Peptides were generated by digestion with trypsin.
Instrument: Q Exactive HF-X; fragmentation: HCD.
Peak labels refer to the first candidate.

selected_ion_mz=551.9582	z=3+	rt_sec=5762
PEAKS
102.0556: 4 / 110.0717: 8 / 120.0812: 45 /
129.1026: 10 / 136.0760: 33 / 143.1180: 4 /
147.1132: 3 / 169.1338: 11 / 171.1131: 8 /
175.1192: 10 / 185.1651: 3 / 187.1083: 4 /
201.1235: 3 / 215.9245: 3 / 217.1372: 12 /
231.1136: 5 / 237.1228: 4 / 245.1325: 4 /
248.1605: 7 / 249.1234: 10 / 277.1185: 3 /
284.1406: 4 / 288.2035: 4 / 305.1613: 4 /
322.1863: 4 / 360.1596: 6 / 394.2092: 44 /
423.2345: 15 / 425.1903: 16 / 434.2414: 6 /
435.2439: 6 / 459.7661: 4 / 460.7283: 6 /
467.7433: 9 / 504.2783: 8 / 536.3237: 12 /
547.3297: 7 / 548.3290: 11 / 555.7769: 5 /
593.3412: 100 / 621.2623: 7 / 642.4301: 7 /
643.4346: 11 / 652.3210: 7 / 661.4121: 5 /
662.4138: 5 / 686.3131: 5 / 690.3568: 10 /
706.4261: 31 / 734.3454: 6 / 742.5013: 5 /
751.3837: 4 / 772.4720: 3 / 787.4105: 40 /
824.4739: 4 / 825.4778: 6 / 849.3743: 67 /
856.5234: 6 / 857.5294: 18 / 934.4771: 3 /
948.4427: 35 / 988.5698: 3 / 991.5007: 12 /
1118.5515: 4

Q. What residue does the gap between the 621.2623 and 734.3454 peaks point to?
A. Measured gap 113.0831 versus residue mass 113.0841: a match to leucine or isoleucine (L/I).

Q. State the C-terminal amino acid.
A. Arginine, R.

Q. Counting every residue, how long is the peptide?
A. It contains 14 residues.

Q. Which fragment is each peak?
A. 175.12 y1 +R, 322.19 y2 +F, 423.23 y3 +T, 536.32 y4 +L, 593.34 y5 +G, 706.43 y6 +L, 621.26 b5, 734.35 b6 +L, 849.37 b7 +D, 425.19 b7²⁺, 948.44 b8 +V, 1118.55 b10 +LG, 305.16 y2-NH3, 143.12 internal LG-CO, 171.11 internal LG, 231.11 internal TF-H2O, 249.12 internal TF, 102.06 Imm-E, 120.08 Imm-F, 136.08 Imm-Y

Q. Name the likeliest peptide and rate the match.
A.
  YGREDLDVLGLTFR	0.99